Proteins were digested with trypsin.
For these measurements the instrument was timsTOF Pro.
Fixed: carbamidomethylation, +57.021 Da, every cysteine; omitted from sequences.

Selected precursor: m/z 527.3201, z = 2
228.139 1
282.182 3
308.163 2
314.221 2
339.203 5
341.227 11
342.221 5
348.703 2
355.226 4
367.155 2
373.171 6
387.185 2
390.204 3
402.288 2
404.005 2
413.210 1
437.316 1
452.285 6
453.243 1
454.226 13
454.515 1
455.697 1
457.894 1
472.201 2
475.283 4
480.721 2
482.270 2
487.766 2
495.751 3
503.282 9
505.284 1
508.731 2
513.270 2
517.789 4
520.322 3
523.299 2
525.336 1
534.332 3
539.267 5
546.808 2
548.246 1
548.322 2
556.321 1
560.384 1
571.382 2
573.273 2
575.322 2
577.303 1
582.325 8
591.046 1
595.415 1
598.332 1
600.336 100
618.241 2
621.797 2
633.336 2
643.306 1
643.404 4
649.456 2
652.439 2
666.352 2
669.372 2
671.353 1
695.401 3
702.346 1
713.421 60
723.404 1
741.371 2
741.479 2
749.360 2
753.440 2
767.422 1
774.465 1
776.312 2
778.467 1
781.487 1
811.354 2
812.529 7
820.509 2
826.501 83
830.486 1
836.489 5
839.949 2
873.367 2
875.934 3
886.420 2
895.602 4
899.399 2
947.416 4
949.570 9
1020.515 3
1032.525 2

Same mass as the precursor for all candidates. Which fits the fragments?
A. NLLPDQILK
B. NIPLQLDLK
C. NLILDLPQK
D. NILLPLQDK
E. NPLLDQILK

NILLPLQDK, listed as D. Ion matches (b and y): 2 for A, 1 for B, 3 for C, 5 for D and 0 for E.

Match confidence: 99%
Fragment assignments:
390.204 → y(3)+
503.282 → y(4)+
600.336 → y(5)+
713.421 → y(6)+
826.501 → y(7)+
373.171 → y(3)-NH3+
582.325 → y(5)-H2O+
695.401 → y(6)-H2O+
348.703 → y(6)-NH3++
534.332 → b(5)-NH3+
339.203 → internal-PLQ
437.316 → internal-ILLP
452.285 → internal-LPLQ